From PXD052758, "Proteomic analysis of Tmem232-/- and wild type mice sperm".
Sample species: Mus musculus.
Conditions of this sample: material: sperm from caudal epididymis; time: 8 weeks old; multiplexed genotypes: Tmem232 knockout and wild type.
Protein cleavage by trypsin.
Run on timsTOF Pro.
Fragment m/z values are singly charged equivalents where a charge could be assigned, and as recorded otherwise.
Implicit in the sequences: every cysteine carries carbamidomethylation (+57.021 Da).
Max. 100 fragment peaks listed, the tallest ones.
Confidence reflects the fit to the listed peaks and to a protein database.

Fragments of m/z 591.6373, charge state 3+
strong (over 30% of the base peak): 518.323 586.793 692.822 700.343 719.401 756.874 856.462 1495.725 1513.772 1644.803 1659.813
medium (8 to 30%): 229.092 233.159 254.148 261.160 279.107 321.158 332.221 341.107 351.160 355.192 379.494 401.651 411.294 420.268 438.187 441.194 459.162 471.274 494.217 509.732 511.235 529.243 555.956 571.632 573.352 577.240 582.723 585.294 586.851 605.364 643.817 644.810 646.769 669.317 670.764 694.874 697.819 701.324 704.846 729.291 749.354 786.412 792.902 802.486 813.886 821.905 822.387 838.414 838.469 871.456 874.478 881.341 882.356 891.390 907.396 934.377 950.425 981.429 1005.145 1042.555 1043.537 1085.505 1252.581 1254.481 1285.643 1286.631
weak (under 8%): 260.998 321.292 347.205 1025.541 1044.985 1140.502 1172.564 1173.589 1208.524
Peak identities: y5 518.323; y6 +S 605.364; y7 +N 719.401; y8 +H 856.462; y9 +W 1042.555; y11 +NE 1285.643; y12^2+ +N 700.343; y13^2+ +I 756.874; y14 +F 1659.813; b2 +IF 261.160; y8-H2O 838.469; y13-NH3 1495.725; y14-NH3^2+ 821.905; b5-NH3 585.294; b11-NH3^2+ 669.317; internal-WHN 438.187
First choice: IFINNEWHNSVSGKK (0.99)
Chemical formula: C80H121N23O23; Error: -5.9 ppm; Share of listed intensity explained: 33%; Backbone bonds with an ion: 9 of 14; Protein: Aldehyde dehydrogenase 1A1 (Aldh1a1, P24549); Protein's organism: Mus musculus; Order not fixed by the main ion series: N5-E6, V11-K15